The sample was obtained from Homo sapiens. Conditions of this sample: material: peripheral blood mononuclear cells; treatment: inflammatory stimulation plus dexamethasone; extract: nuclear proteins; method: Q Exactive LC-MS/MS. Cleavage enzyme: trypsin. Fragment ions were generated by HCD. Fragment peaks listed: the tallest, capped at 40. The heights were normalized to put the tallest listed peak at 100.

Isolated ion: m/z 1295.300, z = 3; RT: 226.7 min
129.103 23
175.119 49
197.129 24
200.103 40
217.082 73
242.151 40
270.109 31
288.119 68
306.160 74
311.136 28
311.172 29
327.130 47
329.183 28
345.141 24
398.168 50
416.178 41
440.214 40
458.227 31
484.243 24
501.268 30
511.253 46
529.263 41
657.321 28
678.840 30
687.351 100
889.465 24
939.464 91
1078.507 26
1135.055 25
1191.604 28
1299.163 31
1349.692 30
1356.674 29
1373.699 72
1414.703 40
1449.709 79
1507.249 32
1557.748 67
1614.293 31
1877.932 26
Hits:
#1 AGISEAQLTDAETSKLIYDFIEDQGGLEAVRQEMR, 99%
Elemental formula: C166H267N45O60S | Calculated mass: 3882.8946 Da | Explained intensity: 84% | Cleavages seen: 18 of 34 | Organism: Homo sapiens | Residues the ladder does not order: A1-I3, A11-E12, S14-K15, Y18-D19, F20-D23, Q24-E28, A29-E33
Annotation: 175.12 y1; 200.10 internal AQ; 217.08 internal SE; 242.15 b3; 270.11 internal SEA-H2O; 288.12 internal SEA; 306.16 y2; 311.17 b4-H2O; 329.18 b4; 416.18 internal SEAQ; 440.21 b5-H2O; 458.23 b5; 501.27 a6; 511.25 b6-H2O; 529.26 b6; 657.32 b7; 678.84 y12-NH3^2; 687.35 y12^2; 889.47 y7; 939.46 y16^2; 1078.51 y18^2; 1135.06 y19^2; 1191.60 y20^2; 1299.16 y22^2; 1349.69 y23^2; 1356.67 y12-NH3; 1373.70 y12; 1449.71 y25^2; 1507.25 y26^2; 1557.75 y27^2; 1614.29 y28^2; 1877.93 y16